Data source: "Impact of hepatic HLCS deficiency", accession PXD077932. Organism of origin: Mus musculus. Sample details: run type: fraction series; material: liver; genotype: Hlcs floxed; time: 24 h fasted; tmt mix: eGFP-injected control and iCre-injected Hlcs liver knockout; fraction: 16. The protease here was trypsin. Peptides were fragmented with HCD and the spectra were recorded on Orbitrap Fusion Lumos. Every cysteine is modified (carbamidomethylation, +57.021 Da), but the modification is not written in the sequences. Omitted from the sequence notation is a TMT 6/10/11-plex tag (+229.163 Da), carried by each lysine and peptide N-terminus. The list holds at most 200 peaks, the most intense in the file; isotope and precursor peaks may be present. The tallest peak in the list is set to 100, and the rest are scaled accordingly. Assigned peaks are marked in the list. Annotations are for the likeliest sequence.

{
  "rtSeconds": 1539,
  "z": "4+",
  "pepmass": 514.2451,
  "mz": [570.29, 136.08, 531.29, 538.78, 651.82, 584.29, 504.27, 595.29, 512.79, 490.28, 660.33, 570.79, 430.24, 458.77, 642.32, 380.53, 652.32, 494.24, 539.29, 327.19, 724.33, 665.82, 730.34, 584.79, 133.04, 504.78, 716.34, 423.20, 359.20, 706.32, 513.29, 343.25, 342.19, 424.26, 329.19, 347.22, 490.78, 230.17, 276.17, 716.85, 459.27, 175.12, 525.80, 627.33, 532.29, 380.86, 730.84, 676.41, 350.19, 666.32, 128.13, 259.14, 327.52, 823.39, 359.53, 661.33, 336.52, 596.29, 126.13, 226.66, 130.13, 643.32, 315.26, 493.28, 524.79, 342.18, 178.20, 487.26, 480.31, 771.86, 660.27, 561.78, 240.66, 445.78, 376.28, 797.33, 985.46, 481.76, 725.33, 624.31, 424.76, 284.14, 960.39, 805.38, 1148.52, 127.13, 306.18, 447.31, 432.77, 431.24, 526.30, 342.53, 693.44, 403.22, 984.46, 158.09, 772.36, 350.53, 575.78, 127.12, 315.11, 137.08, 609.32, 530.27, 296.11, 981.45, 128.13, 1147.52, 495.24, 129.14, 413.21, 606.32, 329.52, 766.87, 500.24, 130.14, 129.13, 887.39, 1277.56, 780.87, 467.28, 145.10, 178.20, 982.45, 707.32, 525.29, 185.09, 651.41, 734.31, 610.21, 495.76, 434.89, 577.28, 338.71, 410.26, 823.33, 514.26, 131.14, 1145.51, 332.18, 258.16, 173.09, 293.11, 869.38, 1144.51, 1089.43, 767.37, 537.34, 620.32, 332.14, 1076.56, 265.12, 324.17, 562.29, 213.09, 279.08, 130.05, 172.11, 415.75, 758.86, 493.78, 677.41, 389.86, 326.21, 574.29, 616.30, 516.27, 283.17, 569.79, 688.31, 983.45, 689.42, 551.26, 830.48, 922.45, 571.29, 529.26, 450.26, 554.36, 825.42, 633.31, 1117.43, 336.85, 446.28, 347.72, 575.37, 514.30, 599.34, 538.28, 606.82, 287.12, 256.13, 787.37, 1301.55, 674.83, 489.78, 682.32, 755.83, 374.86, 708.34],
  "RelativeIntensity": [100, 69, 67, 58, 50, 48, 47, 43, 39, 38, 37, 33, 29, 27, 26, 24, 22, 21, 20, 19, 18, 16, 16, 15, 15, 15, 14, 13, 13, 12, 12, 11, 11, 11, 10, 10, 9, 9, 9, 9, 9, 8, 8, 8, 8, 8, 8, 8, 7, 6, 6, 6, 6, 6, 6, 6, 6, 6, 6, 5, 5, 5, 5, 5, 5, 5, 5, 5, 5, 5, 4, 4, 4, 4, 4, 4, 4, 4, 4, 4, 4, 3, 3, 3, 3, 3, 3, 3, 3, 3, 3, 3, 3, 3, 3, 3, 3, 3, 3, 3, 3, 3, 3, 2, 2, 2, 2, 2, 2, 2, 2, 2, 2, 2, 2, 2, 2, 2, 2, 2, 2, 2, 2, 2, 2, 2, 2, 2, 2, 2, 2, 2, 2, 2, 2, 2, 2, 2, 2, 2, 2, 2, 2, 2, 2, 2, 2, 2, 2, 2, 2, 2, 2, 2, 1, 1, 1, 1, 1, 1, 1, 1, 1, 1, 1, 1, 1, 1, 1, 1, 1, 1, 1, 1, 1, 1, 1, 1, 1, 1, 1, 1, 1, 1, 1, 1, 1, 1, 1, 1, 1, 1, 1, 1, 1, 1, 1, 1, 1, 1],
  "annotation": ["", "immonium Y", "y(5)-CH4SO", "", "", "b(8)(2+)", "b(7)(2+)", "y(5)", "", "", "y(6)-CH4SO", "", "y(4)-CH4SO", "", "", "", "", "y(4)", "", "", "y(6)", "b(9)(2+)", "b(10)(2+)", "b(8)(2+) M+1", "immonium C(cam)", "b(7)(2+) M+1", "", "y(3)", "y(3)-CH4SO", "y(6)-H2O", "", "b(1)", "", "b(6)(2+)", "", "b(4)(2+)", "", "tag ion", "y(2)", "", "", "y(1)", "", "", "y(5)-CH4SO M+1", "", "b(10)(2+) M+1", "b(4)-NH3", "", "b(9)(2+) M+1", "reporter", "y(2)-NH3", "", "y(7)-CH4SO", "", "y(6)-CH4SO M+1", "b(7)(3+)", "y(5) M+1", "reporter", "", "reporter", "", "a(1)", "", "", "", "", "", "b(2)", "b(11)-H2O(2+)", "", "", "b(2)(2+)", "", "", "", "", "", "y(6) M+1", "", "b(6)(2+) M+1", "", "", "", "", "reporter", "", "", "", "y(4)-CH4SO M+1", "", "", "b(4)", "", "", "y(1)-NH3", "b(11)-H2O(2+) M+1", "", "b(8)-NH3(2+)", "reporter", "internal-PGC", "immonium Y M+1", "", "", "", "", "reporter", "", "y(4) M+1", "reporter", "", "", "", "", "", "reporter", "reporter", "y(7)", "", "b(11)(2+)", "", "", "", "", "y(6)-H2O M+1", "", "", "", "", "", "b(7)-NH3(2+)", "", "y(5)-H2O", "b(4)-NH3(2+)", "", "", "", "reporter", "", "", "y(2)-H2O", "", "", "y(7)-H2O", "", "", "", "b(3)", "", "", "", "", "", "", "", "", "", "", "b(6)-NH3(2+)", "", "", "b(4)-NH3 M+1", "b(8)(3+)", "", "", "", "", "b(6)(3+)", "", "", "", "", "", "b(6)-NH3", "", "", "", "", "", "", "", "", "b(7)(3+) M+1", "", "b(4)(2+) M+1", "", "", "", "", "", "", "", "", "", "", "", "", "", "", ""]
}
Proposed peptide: LHGRPGCCYETAM(+15.99)TR
Conf.: 99%
Formula: C81[13C]4H137N26[15N]O26S3 | Share of listed intensity explained: 47% | Backbone bonds with an ion: 13 of 14 | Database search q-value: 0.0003 | Protein's organism: Mus musculus | Precursor neutral mass: 2052.951 Da